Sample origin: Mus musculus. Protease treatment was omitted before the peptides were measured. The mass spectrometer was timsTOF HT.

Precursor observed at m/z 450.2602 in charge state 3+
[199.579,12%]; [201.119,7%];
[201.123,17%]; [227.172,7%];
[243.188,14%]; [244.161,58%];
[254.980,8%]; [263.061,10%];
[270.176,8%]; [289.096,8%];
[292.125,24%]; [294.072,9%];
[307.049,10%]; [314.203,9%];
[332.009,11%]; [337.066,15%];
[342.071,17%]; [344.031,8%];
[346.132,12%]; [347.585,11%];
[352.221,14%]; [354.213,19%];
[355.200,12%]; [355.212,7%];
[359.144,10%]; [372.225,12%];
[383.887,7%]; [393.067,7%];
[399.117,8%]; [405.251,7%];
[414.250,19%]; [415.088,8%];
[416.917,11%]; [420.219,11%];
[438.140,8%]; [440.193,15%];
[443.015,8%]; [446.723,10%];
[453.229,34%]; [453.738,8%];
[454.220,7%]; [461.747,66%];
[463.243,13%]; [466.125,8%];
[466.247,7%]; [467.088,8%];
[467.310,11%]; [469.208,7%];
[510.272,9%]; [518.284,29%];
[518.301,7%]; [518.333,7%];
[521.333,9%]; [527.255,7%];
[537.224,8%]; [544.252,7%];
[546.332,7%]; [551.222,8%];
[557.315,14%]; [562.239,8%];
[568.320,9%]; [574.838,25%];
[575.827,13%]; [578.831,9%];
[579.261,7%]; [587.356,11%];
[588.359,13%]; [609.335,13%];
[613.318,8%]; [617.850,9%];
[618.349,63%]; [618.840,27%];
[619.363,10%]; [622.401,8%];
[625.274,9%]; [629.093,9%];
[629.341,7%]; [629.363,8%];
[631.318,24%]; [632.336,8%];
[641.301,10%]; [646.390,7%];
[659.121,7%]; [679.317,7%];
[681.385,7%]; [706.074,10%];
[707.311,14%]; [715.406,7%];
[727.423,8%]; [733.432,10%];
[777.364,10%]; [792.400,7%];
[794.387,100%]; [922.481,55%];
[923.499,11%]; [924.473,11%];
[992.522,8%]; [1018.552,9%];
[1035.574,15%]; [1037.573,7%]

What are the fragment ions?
{"244.161": "y2", "372.225": "y3", "631.318": "y5", "794.387": "y6", "922.481": "y7", "461.747": "y7²⁺", "1035.574": "y8", "518.284": "y8²⁺", "574.838": "y9²⁺", "618.349": "y10²⁺", "201.123": "b2", "314.203": "b3", "354.213": "y3-H2O", "355.200": "y3-NH3", "777.364": "y6-NH3", "453.229": "y7-NH3²⁺", "1018.552": "y8-NH3", "609.335": "y10-H2O²⁺", "405.251": "int. LKY", "518.333": "int. ILKY"}

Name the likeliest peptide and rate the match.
{"LSILKYQMQPK": "near certain"}

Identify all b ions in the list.
b2 and b3.